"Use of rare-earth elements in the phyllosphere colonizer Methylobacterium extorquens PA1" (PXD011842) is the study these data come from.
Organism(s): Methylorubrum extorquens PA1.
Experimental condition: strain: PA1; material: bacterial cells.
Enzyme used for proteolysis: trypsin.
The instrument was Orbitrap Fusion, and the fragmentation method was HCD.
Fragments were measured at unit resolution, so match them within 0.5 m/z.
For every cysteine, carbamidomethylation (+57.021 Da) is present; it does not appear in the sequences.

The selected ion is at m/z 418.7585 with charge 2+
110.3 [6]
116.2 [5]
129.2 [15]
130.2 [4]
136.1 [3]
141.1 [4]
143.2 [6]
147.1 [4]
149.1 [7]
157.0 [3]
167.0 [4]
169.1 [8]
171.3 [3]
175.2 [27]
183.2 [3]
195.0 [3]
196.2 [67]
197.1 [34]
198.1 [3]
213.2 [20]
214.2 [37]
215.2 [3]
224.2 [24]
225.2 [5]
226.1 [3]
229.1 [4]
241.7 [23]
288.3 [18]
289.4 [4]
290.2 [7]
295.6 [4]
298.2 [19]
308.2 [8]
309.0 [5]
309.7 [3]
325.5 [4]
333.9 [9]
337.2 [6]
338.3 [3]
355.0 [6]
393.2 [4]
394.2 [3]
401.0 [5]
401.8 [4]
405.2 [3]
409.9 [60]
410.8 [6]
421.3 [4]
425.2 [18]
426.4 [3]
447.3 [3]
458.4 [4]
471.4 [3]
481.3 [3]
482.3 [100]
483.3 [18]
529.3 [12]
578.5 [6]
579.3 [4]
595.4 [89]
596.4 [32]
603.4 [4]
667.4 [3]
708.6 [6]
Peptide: QILGHLR
Confidence: 99%
Modified residues: none; Elemental formula: C37H65N13O9; Theoretical neutral mass: 835.5028 Da; Precursor error: -0.4 ppm; Explained intensity: 58%; Bond coverage: 6 of 6; Source protein: Large ribosomal subunit protein uL13 (rplM, A9W605); Position in protein: 118-124; Protein's organism: Methylorubrum extorquens; Precursor neutral mass: 835.502 Da
Annotation:
482.3 → y4
595.4 → y5
409.9 → prec-H2O++
214.2 → a2
596.4 → y5 13C
175.2 → y1
224.2 → b2-H2O
241.7 → y4++
298.2 → y5++
483.3 → y4 13C
425.2 → y3
288.3 → y2
337.2 → b3-H2O
708.6 → y6